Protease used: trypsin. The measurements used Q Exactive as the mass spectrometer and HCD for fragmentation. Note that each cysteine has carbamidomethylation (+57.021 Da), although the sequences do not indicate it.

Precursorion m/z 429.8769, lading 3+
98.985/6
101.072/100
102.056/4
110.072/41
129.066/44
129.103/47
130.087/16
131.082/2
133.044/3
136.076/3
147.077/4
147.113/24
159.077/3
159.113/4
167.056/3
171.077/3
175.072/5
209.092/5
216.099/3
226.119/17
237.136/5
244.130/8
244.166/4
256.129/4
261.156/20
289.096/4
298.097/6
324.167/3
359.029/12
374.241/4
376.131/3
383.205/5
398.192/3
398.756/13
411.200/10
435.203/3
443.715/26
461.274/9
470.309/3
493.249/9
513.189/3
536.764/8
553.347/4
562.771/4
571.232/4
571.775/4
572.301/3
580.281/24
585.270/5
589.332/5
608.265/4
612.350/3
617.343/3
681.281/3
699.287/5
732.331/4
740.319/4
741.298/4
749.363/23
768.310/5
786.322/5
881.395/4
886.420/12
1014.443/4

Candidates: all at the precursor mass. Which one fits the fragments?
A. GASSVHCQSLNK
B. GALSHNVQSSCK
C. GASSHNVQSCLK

GASSVHCQSLNK, listed as A. Counting the matched b and y ions gives 15 for A, 3 for B and 6 for C.

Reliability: 0.99
Fragment assignments:
147.113 → y1
261.156 → y2
131.082 → y2(2+)
374.241 → y3
461.274 → y4
589.332 → y5
749.363 → y6
886.420 → y7
443.715 → y7(2+)
493.249 → y8(2+)
536.764 → y9(2+)
580.281 → y10(2+)
129.066 → b2
216.099 → b3
699.287 → b7
129.103 → y1-H2O
130.087 → y1-NH3
244.130 → y2-NH3
572.301 → y5-NH3
732.331 → y6-NH3
435.203 → y7-NH3(2+)
681.281 → b7-H2O
101.072 → a2
147.077 → SS-CO internal
159.077 → AS internal
175.072 → SS internal
237.136 → VH internal
289.096 → CQ internal
298.097 → HC internal
324.167 → SVH internal
376.131 → CQS internal
411.200 → SSVH internal
513.189 → HCQS internal
110.072 → imm H
133.044 → imm C(cam)